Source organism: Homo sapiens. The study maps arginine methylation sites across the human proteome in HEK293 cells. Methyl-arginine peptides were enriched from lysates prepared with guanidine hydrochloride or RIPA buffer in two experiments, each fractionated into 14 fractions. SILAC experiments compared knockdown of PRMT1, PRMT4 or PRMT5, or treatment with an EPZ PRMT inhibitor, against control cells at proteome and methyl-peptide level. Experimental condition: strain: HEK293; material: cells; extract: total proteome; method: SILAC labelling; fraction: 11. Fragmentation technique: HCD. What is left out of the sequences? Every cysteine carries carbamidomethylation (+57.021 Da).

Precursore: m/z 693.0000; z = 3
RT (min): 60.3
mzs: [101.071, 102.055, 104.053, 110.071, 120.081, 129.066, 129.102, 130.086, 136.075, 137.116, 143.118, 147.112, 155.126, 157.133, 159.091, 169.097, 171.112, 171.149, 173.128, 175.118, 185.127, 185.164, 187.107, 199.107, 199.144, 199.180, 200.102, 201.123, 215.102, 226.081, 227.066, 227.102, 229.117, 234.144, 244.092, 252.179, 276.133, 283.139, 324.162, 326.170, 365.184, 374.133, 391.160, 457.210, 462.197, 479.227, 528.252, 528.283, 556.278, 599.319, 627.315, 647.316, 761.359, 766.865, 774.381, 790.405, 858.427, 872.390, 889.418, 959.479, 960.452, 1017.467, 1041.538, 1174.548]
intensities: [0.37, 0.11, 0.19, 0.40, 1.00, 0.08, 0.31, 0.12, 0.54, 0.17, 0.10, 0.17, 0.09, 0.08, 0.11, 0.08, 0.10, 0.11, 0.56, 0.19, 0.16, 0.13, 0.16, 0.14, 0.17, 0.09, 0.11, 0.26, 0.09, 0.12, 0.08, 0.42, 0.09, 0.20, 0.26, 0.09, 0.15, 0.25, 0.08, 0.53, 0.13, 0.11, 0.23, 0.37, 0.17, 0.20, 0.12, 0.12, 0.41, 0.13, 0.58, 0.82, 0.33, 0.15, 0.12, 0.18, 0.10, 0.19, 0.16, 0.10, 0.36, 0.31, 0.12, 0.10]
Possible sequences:
#1 PEVMVAFQDVAQNPANMSK selected as M+1, probability 0.90
Mods: none
Theoretical neutral mass: 2074.9816 Da
Intensity explained: 71%
Ion assignments: 120.081: imm(F), 647.316: y_6, 627.315: b_6, 326.170: b_3, 227.102: b_2, 556.278: b_5, 101.071: imm(Q), 457.210: b_4, 960.452: y_9, 761.359: y_7, 129.102: y_1-H2O, 1017.467: b_9, 201.123: internal EV-CO, 244.092: internal QD, 283.139: internal NPA, 391.160: internal FQD, 479.227: y_4, 234.144: y_2, 872.390: y_8-NH3, 104.053: imm(M), 462.197: y_4-NH3, 147.112: y_1, 187.107: internal DV-CO, 889.418: y_8, 276.133: internal FQ, 199.107: a_2, 599.319: a_6, 365.184: y_3, 130.086: y_1-NH3, 528.283: a_5, 774.381: b_7, 102.055: imm(E), 200.102: internal AQ, 143.118: internal VA-CO, 1174.548: y_11, 171.112: internal VA, 215.102: internal DV, 229.117: internal EV, 324.162: y_6++, 169.097: internal PA